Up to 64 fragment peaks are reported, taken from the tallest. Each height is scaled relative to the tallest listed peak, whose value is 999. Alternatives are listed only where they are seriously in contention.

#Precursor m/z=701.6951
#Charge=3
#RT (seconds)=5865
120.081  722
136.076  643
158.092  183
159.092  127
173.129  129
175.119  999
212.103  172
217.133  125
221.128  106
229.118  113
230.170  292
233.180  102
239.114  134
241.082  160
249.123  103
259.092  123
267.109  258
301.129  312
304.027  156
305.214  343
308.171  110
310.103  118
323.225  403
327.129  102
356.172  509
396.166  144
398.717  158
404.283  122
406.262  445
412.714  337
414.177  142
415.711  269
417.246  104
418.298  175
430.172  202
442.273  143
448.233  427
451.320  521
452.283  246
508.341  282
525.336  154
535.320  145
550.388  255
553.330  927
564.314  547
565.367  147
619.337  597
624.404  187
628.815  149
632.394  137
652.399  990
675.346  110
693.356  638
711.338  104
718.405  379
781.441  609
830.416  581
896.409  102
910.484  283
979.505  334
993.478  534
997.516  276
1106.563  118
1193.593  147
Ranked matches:
#1 [TMTpro]-TFVEESIYHEFLER (confidence 99%)
Molecular formula: C91[13C]7H144N20[15N]2O29
Monoisotopic mass: 2102.0645 Da
Cleavages seen: 12 of 13
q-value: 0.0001
Species: Rattus norvegicus
Neutral mass: 2102.063 Da
Order not fixed by the main ion series: L12-E13
Fragment matches:
175.119 → y1+
652.399 → b3+
553.330 → b2+
120.081 → imm(F)
136.076 → imm(Y)
693.356 → y5+
781.441 → b4+
830.416 → y6+
564.314 → y4+
993.478 → y7+
406.262 → b1+
305.214 → tag ion
979.505 → b6-H2O+
301.129 → YH internal
910.484 → b5+
997.516 → b6+
415.711 → y6++
267.109 → HE internal
430.172 → YHE internal
624.404 → a3+
158.092 → y1-NH3+
241.082 → EE-H2O internal
525.336 → a2+
1193.593 → y9+
535.320 → b2-H2O+
396.166 → HEF-H2O internal
414.177 → HEF internal
239.114 → HE-CO internal
259.092 → EE internal
1106.563 → y8+
229.118 → VE internal
675.346 → y5-H2O+
417.246 → y3+

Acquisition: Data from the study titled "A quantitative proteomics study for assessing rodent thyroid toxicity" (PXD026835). The analysed material came from Rattus norvegicus. Tissue lysed in RIPA buffer with inhibitors; SP3 digestion with trypsin; TMTpro 16-plex labelling; two fractions; nano-LC (UltiMate 3000, NanoMate ESI) on Q Exactive HF, top-15 data-dependent acquisition. Experimental condition: strain: Wistar (RjHan:WI), male; material: liver; fraction: 2. Cleavage enzyme: trypsin. Spectra were acquired by HCD fragmentation; the instrument was Q Exactive HF.